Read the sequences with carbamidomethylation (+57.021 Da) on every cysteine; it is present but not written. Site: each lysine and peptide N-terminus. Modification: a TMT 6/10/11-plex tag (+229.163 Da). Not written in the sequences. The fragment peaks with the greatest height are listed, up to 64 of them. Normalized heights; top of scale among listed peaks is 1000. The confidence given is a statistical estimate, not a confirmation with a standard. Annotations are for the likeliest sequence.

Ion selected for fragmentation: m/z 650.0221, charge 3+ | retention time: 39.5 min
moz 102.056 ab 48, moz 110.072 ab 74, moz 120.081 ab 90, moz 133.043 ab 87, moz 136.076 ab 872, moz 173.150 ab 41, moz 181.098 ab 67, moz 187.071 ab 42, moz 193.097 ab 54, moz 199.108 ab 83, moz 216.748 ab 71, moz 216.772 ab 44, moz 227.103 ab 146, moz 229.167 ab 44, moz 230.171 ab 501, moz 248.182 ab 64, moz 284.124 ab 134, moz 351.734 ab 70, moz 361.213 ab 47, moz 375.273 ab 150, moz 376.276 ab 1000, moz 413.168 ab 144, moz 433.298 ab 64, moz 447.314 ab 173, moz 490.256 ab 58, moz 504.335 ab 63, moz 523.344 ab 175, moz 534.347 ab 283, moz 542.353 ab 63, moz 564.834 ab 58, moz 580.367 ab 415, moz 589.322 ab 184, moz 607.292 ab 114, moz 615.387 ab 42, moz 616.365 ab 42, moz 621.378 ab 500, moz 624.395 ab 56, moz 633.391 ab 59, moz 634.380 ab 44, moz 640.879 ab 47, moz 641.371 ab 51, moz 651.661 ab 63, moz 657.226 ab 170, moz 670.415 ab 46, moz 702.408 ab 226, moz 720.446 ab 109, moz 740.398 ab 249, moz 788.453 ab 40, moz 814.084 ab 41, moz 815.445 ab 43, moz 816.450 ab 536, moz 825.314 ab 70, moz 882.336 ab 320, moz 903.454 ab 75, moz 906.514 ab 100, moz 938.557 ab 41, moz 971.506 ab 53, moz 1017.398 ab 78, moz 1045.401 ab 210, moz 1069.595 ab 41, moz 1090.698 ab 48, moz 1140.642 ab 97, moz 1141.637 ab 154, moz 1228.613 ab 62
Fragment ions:
376.276,y1
447.314,y2
534.347,y3
621.378,y4
720.446,y5
906.514,y7
490.256,b2
589.322,b3
702.408,b4
816.450,b5
1228.613,b9
788.453,a5
284.124,internal PEG
413.168,internal PEGE
102.056,immonium E
230.171,whole tag
Top candidate: EMVLNPEGEVSSAK
Confidence: firm, 99%
PTMs: only the fixed ones
Calculated monoisotopic mass: 1947.0389 Da
Mass error: +2.9 ppm
Matched intensity: 44%
Bonds covered: 10 of 13
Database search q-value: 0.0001
From protein: RNA-binding protein 12 (Rbm12, A0A9K3Y8G9)
Position in protein: 530-543
Order taken from the database: E1-M2, P6-E7, G8-E9

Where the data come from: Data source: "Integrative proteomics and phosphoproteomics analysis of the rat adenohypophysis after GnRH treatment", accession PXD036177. Sample from Rattus norvegicus. Recorded for this sample: material: adenohypophysis; multiplexed conditions: negative control and GnRH (gonadorelin) treated. The proteins underwent trypsin digestion. Spectra were acquired by HCD fragmentation; the instrument was Q Exactive HF.